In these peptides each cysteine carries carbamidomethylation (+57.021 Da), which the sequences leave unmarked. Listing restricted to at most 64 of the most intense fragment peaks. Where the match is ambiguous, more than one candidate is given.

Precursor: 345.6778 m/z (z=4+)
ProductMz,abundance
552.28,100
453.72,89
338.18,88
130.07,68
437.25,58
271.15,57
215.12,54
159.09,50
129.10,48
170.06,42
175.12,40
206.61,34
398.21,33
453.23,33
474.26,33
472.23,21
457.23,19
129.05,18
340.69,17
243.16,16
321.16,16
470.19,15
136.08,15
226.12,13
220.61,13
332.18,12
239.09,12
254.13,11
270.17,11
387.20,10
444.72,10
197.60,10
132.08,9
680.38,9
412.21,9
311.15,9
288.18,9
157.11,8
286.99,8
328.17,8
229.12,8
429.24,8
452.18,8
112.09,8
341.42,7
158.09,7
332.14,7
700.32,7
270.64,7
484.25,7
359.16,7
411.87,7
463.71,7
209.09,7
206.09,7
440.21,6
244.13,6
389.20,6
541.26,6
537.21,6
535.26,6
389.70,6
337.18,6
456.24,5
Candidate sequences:
- RNWQDKDVYR (99%)
PTMs: none | Molecular formula: C60H90N20O18 | Intensity explained: 61% | Species: Homo sapiens | Stretches of unproven order: R1-N2
Peaks accounted for: 175.12: y1 +R | 338.18: y2 +Y | 437.25: y3 +V | 552.28: y4 +D | 680.38: y5 +K | 340.69: y5++ | 398.21: y6++ +D | 271.15: b2 +RN | 457.23: b3 +W | 229.12: b3++ | 700.32: b5 +QD | 472.23: b7++ +KD | 157.11: y1-H2O | 158.09: y1-NH3 | 321.16: y2-NH3 | 535.26: y4-NH3 | 332.18: y5-NH3++ | 389.20: y6-H2O++ | 389.70: y6-NH3++ | 453.23: y7-H2O++ | 453.72: y7-NH3++ | 254.13: b2-NH3 | 440.21: b3-NH3 | 220.61: b3-NH3++ | 463.71: b7-NH3++ | 243.16: a2 | 429.24: a3 | 341.42: prec-NH3++++ | 244.13: internal-DK | 359.16: internal-DKD | 112.09: imm. R-NH3 | 136.08: imm. Y | 159.09: imm. W

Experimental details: The sample comes from Homo sapiens. Fragmentation = HCD.